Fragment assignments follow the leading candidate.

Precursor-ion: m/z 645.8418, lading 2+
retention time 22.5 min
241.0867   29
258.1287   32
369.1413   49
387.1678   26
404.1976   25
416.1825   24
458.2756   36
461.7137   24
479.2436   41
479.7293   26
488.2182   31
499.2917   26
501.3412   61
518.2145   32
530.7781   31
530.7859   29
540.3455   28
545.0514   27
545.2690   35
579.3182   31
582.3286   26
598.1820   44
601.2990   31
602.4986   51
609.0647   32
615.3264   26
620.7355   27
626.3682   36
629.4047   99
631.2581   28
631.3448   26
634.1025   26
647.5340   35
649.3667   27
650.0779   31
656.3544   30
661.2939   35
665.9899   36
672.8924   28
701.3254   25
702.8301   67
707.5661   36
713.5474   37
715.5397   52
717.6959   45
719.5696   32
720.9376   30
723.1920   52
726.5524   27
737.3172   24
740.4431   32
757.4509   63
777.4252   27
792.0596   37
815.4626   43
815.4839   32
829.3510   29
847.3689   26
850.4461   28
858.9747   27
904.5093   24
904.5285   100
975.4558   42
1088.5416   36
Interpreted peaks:
m/z 369.1413: b3-18
m/z 404.1976: internal QFQ
m/z 501.3412: y5
m/z 629.4047: y6
m/z 829.3510: b7-18
m/z 847.3689: b7
m/z 904.5285: y8
m/z 975.4558: b8
m/z 1088.5416: b9
Putative peptide: EEQFQQGKLLA - very high
Molecular formula: C57H91N15O19 | Calculated mass: 1289.6616 Da | Error: +5.8 ppm | Explained intensity: 20% | Bond coverage: 6 of 10 | Source protein: Small ribosomal subunit protein eS8 (Rps8, P62242) | Residues: 163-173 | Measured neutral mass: 1289.669 Da

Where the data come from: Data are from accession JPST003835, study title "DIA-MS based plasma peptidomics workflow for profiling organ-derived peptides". The sample was sourced from Mus musculus. The sample: material: liver; extract: endogenous peptide extract. The spectra come from peptides that were not subjected to protease digestion. Instrument used: timsTOF HT.